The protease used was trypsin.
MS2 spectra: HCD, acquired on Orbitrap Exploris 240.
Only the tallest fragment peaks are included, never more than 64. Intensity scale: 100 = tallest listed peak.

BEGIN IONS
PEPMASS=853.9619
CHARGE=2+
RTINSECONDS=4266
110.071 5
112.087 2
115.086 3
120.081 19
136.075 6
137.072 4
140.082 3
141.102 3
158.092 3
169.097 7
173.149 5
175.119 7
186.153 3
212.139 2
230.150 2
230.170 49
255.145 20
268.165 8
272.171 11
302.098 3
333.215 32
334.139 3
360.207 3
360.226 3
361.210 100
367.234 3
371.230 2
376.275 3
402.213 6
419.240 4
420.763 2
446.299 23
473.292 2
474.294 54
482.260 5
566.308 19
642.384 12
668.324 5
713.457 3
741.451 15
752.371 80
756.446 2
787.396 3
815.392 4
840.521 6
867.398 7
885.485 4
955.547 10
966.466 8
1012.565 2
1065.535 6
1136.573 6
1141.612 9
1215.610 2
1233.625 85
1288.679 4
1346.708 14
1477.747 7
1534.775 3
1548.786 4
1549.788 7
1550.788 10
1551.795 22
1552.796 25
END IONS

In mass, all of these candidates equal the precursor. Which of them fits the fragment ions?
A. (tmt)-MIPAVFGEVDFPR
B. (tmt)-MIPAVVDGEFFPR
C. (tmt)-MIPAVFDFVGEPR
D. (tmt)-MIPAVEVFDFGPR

(tmt)-MIPAVVDGEFFPR, candidate B. The b and y ion matches total 13 for A, 20 for B, 11 for C and 11 for D.

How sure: 99%
Fragment matches: 175.12 (y1); 272.17 (y2); 419.24 (y3); 566.31 (y4); 752.37 (y6); 867.40 (y7); 966.47 (y8); 1065.54 (y9); 1136.57 (y10); 1233.63 (y11); 1346.71 (y12); 361.21 (b1); 474.29 (b2); 642.38 (b4); 741.45 (b5); 840.52 (b6); 955.55 (b7); 1012.57 (b8); 1141.61 (b9); 1288.68 (b10); 158.09 (y1-NH3); 255.15 (y2-NH3); 402.21 (y3-NH3); 1215.61 (y11-H2O); 333.22 (a1); 446.30 (a2); 713.46 (a5); 141.10 (int(PA-CO)); 169.10 (int(PA)); 268.17 (int(PAV)); 302.10 (int(DGE)); 334.14 (int(GEF)); 367.23 (int(PAVV)); 482.26 (int(PAVVD)); 112.09 (R-NH3 immonium); 120.08 (F immonium); 230.17 (intact tag)